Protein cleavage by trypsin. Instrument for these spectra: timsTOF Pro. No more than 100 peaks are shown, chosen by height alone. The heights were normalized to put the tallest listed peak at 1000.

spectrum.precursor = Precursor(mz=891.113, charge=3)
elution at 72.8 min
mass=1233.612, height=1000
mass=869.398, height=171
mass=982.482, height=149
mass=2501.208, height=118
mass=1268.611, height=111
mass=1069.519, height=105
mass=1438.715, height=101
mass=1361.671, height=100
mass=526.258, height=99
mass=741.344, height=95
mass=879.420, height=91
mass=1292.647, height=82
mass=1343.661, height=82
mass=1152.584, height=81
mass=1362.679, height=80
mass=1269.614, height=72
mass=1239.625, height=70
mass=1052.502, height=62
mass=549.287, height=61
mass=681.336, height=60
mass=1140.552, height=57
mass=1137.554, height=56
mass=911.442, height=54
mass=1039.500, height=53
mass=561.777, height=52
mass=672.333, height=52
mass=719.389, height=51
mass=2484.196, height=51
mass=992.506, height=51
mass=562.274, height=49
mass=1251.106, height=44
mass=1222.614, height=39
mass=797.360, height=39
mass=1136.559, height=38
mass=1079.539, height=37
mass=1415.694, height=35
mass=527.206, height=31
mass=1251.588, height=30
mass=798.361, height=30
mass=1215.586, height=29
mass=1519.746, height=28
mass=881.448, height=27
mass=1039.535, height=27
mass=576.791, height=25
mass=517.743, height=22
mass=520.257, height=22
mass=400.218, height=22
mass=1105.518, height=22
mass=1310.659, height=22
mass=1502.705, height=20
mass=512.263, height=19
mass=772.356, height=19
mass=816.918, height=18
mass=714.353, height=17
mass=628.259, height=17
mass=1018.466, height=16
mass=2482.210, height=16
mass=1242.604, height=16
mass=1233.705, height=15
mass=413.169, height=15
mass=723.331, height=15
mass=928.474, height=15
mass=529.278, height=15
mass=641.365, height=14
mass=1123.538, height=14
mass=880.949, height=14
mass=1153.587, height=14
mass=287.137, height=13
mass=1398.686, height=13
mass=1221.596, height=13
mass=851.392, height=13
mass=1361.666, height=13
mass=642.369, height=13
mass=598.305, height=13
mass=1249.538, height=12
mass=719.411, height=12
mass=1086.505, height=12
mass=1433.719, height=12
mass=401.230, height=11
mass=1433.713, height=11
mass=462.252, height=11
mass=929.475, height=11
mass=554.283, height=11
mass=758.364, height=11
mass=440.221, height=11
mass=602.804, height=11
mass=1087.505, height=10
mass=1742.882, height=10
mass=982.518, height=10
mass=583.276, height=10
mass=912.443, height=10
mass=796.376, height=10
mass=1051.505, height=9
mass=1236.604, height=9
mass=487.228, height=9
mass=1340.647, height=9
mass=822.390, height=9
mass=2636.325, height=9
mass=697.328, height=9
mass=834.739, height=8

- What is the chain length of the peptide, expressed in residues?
  26 residues long.

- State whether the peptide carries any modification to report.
  Yes - carbamidomethylation on C19.

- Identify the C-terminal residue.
  Lysine, written K.

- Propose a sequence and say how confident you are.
  AVPGEENTLQLSAQPGSLC[+57.0215]GLSTVDK
Certainty: 0.99

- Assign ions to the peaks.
  400.218  internal QLSA
440.221  y8(2+)
462.252  y4
527.206  internal PGEEN
549.287  y5
583.276  b6
628.259  internal PGEENT
672.333  y13-H2O(2+)
681.336  y13(2+)
719.389  y7
816.918  y16(2+)
879.420  y8
880.949  y17(2+)
881.448  y17(2+) 13C
911.442  b9
912.443  b9 13C
928.474  y18-H2O(2+)
992.506  y9
1039.500  b10
1079.539  y10
1136.559  y11
1152.584  b11
1153.587  b11 13C
1215.586  y12-H2O
1221.596  b12-H2O
1222.614  b12-NH3
1233.612  y12
1239.625  b12
1242.604  y24-NH3(2+)
1251.106  y24(2+)
1292.647  b13-H2O
1310.659  b13
1343.661  y13-H2O
1361.671  y13
1362.679  y13 13C
1415.694  y14-NH3
1438.715  b14
1502.705  y15-NH3
1519.746  y15
1742.882  y17-H2O
2484.196  y24-NH3
2501.208  y24

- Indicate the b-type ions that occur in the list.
  b6, b9, b10, b11, b12, b13 and b14.

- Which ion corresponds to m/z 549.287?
  Ion: y5. m/z: 549.287. Corresponds to the last 5 residues (STVDK), charge 1+.

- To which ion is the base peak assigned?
  The ion y12 gives the peak at m/z 1233.612; it corresponds to the last 12 residues (PGSLCGLSTVDK), charge 1+.

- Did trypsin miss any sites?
  Zero.